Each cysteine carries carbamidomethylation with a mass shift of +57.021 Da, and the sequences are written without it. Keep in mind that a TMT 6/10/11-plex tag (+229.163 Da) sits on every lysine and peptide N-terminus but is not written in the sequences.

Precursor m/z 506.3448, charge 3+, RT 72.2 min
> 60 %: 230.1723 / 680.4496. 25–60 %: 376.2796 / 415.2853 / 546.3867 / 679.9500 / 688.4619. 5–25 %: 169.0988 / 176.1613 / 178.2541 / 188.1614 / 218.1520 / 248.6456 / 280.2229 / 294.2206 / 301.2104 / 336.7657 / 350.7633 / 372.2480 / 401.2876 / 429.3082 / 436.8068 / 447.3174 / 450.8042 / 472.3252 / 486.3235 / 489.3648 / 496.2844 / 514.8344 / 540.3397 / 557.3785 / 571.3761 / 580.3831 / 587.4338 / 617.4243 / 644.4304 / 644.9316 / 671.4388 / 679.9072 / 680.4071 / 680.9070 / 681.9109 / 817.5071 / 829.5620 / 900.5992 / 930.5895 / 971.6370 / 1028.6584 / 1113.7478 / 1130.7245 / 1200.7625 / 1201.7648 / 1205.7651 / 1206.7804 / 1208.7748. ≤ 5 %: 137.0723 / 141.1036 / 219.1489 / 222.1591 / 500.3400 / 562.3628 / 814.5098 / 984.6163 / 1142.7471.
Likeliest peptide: KLEAAGLK, probability 0.99
Molecular formula: C61[13C]12H128N13[15N]3O17; Theoretical neutral mass: 1515.9957 Da; Error: +11.1 ppm; Bonds covered: 7 of 7
Ions assigned: 376.2796 = y1 +K, 489.3648 = y2 +L, 546.3867 = y3 +G, 617.4243 = y4 +A, 688.4619 = y5 +A, 817.5071 = y6 +E, 930.5895 = y7 +L, 587.4338 = b1 +K, 294.2206 = b1(2+), 350.7633 = b2(2+) +L, 829.5620 = b3 +E, 415.2853 = b3(2+), 900.5992 = b4 +A, 450.8042 = b4(2+), 971.6370 = b5 +A, 486.3235 = b5(2+), 1028.6584 = b6 +G, 514.8344 = b6(2+), 571.3761 = b7(2+) +L, 671.4388 = y5-17, 500.3400 = p-18(3+), 230.1723 = intact tag

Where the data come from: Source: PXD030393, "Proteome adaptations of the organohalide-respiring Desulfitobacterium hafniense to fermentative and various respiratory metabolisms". The sample derives from Desulfitobacterium hafniense DCB-2. Sample details: strain: DCB-2; material: cells; extract: OFF-Gel peptide fraction; fraction: 11. Protein digestion was performed with trypsin. The mass spectrometer used was Orbitrap Fusion Lumos, with HCD as the fragmentation method.